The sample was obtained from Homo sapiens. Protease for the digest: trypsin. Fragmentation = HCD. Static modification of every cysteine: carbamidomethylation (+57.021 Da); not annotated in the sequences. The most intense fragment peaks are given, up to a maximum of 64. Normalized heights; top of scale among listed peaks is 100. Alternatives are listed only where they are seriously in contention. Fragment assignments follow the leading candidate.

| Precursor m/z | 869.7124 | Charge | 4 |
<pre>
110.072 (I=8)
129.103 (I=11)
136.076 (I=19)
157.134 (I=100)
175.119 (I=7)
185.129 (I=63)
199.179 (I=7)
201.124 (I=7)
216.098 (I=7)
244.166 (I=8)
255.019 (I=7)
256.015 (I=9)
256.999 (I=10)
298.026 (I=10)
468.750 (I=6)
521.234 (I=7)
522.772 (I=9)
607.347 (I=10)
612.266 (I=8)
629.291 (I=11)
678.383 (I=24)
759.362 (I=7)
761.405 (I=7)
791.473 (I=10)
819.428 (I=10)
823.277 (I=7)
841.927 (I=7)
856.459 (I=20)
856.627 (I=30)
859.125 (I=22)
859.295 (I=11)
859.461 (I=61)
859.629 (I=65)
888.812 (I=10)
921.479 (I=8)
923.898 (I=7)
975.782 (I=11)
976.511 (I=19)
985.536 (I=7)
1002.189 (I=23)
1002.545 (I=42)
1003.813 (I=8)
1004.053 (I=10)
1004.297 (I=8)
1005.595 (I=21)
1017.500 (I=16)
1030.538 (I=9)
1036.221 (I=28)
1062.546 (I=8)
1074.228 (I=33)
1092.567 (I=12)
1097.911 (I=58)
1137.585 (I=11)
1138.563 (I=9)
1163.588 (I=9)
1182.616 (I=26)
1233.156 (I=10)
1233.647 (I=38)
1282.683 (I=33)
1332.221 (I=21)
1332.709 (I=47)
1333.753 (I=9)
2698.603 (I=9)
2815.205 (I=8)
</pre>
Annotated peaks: 110.072 -> immonium H, 136.076 -> immonium Y, 157.134 -> a2, 175.119 -> y1, 185.129 -> b2, 216.098 -> int TGG, 761.405 -> y12++, 921.479 -> b20++, 976.511 -> y16++, 1002.189 -> y28+++, 1030.538 -> b30+++, 1074.228 -> y30+++, 1097.911 -> y31+++, 1163.588 -> b24++, 1182.616 -> y21++, 1233.156 -> y22++, 1282.683 -> y23++, 1332.221 -> y24++
What it could be:
  AIADTGANVVVTGGKVADMALHYANKYNIMLVR (confidence 90%)
Mods: none | Bonds covered: 13 of 32 | Source protein: T-complex protein 1 subunit theta (CCT8, P50990) | Measured neutral mass: 3474.820 Da